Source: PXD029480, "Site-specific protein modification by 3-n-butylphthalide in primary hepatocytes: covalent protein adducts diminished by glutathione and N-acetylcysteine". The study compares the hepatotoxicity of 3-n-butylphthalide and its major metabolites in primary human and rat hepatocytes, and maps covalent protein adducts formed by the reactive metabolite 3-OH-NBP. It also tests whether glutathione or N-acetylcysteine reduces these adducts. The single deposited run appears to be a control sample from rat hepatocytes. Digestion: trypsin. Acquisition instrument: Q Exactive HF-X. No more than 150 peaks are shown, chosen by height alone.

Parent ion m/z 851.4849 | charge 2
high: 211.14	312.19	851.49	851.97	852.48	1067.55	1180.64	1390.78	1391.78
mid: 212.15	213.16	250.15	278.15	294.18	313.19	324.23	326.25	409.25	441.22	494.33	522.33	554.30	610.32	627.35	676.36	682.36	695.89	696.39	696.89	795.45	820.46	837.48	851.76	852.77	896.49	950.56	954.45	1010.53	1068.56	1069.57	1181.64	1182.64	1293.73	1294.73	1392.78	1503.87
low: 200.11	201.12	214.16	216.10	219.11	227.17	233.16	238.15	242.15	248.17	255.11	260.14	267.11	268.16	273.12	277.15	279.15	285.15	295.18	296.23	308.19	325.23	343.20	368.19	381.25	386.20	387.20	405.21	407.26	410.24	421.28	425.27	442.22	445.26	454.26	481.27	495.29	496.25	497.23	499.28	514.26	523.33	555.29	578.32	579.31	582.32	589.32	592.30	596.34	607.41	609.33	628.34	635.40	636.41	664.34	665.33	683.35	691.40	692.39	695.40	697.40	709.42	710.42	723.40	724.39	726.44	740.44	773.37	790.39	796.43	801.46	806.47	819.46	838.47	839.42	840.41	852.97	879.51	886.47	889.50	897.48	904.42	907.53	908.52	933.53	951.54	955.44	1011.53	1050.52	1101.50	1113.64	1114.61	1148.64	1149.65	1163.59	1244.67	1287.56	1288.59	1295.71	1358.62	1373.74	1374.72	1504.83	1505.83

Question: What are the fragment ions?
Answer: 851.49 (precursor^2), 1390.78 (y12), 1067.55 (y9), 312.19 (b3), 1180.64 (y10), 1391.78 (y12+i), 1068.56 (y9+i), 441.22 (y3), 1181.64 (y10+i), 294.18 (b3-H2O), 324.23 (LPI internal), 278.15 (y2), 695.89 (y12^2), 1392.78 (y12+2i), 554.30 (y4), 696.39 (y12^2+i), 682.36 (y5), 409.25 (b4), 522.33 (b5), 795.45 (y6), 1010.53 (y8), 1069.57 (y9+2i), 896.49 (y7), 1182.64 (y10+2i), 1294.73 (y11+i), 1293.73 (y11), 313.19 (b3+i), 696.89 (y12^2+2i), 1503.87 (y13), 442.22 (y3+i), 242.15 (LQ internal), 596.34 (PIIGNT internal), 907.53 (b9), 381.25 (a4), 1011.53 (y8+i), 665.33 (y5-NH3), 273.12 (GNT internal), 635.40 (b6), 295.18 (b3-H2O+i), 495.29 (PIIGN internal), 421.28 (PLPI internal), 582.32 (y10-NH3^2), 1163.59 (y10-NH3), 343.20 (TLQ internal), 325.23 (LPI internal+i), 889.50 (b9-H2O), 1050.52 (y9-NH3), 1373.74 (y12-NH3), 255.11 (GNT-H2O internal), 216.10 (NT internal), 806.47 (b8), 523.33 (b5+i)

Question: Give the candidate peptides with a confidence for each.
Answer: TPLPIIGNTLQIYMK (99%)

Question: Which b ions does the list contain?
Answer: b3, b4, b5, b6, b8 and b9.

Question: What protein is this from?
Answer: Cytochrome P450 2C11 (Cyp2c11, P08683), residues 34 to 48.

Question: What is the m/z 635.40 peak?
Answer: The signal at m/z 635.40 corresponds to b6, namely the first 6 residues (TPLPII), charge 1+.